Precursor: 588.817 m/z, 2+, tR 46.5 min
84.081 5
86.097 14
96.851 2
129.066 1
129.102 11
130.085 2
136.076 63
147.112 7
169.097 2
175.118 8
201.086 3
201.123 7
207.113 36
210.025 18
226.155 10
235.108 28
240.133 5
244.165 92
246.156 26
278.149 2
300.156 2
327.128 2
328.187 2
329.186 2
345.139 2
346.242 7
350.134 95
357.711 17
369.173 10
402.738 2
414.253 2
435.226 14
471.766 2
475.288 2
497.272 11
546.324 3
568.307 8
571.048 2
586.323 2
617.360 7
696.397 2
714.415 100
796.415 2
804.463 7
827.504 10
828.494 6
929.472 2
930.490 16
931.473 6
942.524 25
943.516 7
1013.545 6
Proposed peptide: YADLPAAEKAK
Confidence: confident
Intensity explained: 67%; Bonds covered: 8 of 10; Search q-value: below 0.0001; Taxon: Pseudomonas aeruginosa
Peak assignments:
mz,ion
147.112,y1 +K
346.242,y3 +KA
475.288,y4 +E
546.324,y5 +A
617.360,y6 +A
714.415,y7 +P
357.711,y7++
827.504,y8 +L
414.253,y8++
942.524,y9 +D
471.766,y9++
235.108,b2 +YA
350.134,b3 +D
129.102,y1-H2O
130.085,y1-NH3
201.123,y2-NH3
696.397,y7-H2O
207.113,a2
169.097,internal PA
201.086,internal AE
240.133,internal PAA
300.156,internal ADL
369.173,internal PAAE
497.272,internal PAAEK
568.307,internal PAAEKA
84.081,imm K-NH3
86.097,imm L/I
136.076,imm Y

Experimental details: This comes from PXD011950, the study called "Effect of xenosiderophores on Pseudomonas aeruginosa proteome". The sample analysed here came from Pseudomonas aeruginosa PAO1. The sample: strain: PAO1; material: cell lysate; medium: iron-starvation medium. Protease used: trypsin. The instrument used was Q Exactive.